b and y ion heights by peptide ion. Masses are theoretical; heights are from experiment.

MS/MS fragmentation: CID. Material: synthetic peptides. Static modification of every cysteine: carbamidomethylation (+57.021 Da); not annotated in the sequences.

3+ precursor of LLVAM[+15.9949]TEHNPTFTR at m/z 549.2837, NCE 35
710.3379 100 y12(2+)
660.8037 21 y11(2+)
227.1754 8 b2
766.8799 5 y13(2+)
625.2852 4 y10(2+)
326.2438 2 b3
621.3355 1 y5
513.2579 1 b9(2+)
423.2350 1 y3
436.7223 1 y7(2+)
612.3081 1 b11(2+)
311.1714 1 y5(2+)
276.1666 1 y2
524.2827 1 y4
397.2809 1 b4
735.3784 1 y6
774.4066 1 b7
872.4373 1 y7
1025.5084 1 b9
501.2436 1 y8(2+)
645.3640 1 b6
175.1190 1 y1
736.3661 1 b13(2+)
368.1928 1 y6(2+)
561.7842 1 b10(2+)
911.4655 1 b8
1102.5276 1 y9
212.1212 1 y3(2+)
1001.4799 1 y8

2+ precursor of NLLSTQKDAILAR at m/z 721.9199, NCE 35
1102.6215 100 y10
543.3613 70 y5
608.3564 60 y11(2+)
658.3882 52 y6
786.4832 47 y7
1015.5895 44 y9
551.8144 38 y10(2+)
914.5418 38 y8
900.4785 31 b8
341.2183 31 b3
664.8984 30 y12(2+)
1215.7056 28 y11
359.2401 20 y3
599.3455 15 b11(2+)
1084.5997 14 b10
657.3566 12 b6
228.1343 12 b2
472.3242 10 y4
1268.7208 9 b12
508.2984 9 y9(2+)
428.2504 7 b4
1197.6837 7 b11
971.5156 5 b9
529.2980 3 b5
246.1561 3 y2
486.2614 3 b9(2+)
393.2294 3 b7(2+)
785.4516 2 b7
457.7745 2 y8(2+)
1328.7897 1 y12

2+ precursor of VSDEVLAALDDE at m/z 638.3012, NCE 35
785.4039 100 b8
491.1984 94 y4
562.2355 74 y5
714.3668 72 b7
898.4880 49 b9
746.3567 28 y7
378.1143 27 y3
530.2457 20 b5
1013.5150 17 b10
263.0874 11 y2
431.1772 4 b4
1128.5419 4 b11
643.3297 3 b6
845.4251 3 y8
974.4677 1 y9
302.1347 1 b3
1089.4946 1 y10
187.1077 1 b2
1176.5266 1 y11

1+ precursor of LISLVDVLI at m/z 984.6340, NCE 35
853.5393 100 b8
740.4553 94 b7
871.5499 41 y8
641.3868 16 b6
526.3599 16 b5
758.4658 4 y7
427.2915 2 b4
671.4338 2 y6
558.3497 1 y5
314.2074 1 b3
459.2813 1 y4
344.2544 1 y3

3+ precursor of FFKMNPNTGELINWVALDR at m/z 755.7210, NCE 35
873.4577 100 y7
474.2671 70 y4
573.3355 59 y5
696.8527 57 b12(2+)
986.5418 47 y8
896.4480 41 b15(2+)
846.9138 38 b14(2+)
640.3106 33 b11(2+)
988.5085 29 b17(2+)
668.3225 26 b5
931.9666 25 b16(2+)
403.2299 20 y3
980.4658 17 b8
583.7686 15 b10(2+)
290.1459 15 y2
1046.0221 15 b18(2+)
879.4182 13 b7
799.4203 12 y14(2+)
1099.6259 11 y9
856.4418 11 y15(2+)
1166.5299 9 b10
643.3486 8 y11(2+)
1279.6140 7 b11
550.3166 7 y9(2+)
986.0095 7 y17(2+)
1037.4873 7 b9
1285.6899 6 y11
1392.6980 6 b12
554.2795 6 b4
493.7745 6 y8(2+)
614.8379 5 y10(2+)
423.2391 5 b3
437.2325 4 y7(2+)
295.1441 4 b2
490.7366 3 b8(2+)
759.4148 3 y6
765.3752 3 b6
1228.6685 2 y10
1386.7375 2 y12
440.2127 2 b7(2+)
519.2473 1 b9(2+)
380.2110 1 y6(2+)
287.1714 1 y5(2+)
1506.7410 1 b13
383.1913 1 b6(2+)
212.1232 1 b3(2+)
1692.8203 1 b14

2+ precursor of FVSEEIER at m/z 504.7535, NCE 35
762.3629 100 y6
247.1441 27 b2
675.3308 5 y5
546.2882 4 y4
304.1616 3 y2
417.2456 3 y3
334.1761 2 b3
834.3880 2 b7
592.2613 2 b5
381.6851 1 y6(2+)
861.4312 1 y7
175.1190 1 y1
463.2187 1 b4
705.3454 1 b6
431.2193 1 y7(2+)
338.1690 1 y5(2+)

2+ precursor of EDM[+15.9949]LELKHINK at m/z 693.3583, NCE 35
571.3235 100 y9(2+)
511.2987 67 y4
620.3055 62 b10(2+)
374.2398 41 y3
639.3937 39 y5
752.4777 35 y6
1125.5609 32 b9
994.6044 30 y8
881.5203 29 y7
261.1557 25 y2
747.3229 22 b6
634.2389 21 b5
628.8370 18 y10(2+)
392.1122 10 b3
563.2841 7 b9(2+)
1239.6038 7 b10
875.4179 6 b7
505.1963 6 b4
497.8058 3 y8(2+)
441.2638 3 y7(2+)
1012.4768 2 b8
245.0768 1 b2
320.2005 1 y5(2+)
1141.6398 1 y9
1256.6667 1 y10
438.2126 1 b7(2+)

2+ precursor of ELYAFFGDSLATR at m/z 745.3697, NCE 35
866.4366 100 y8
719.3682 87 y7
1013.5051 59 y9
624.3028 48 b5
624.3064 48 y11(2+)
1084.5422 26 y10
771.3712 23 b6
662.3468 14 y6
347.2037 13 y3
460.2878 13 y4
547.3198 12 y5
1247.6055 12 y11
477.2344 11 b4
406.1973 8 b3
1214.5729 8 b11
276.1666 7 y2
1143.5356 6 b10
943.4196 5 b8
828.3926 5 b7
360.1878 4 y7(2+)
1030.4517 3 b9
243.1339 3 b2
1315.6205 3 b12
507.2562 3 y9(2+)
542.7747 1 y10(2+)
680.8484 1 y12(2+)
433.7220 1 y8(2+)
1360.6896 1 y12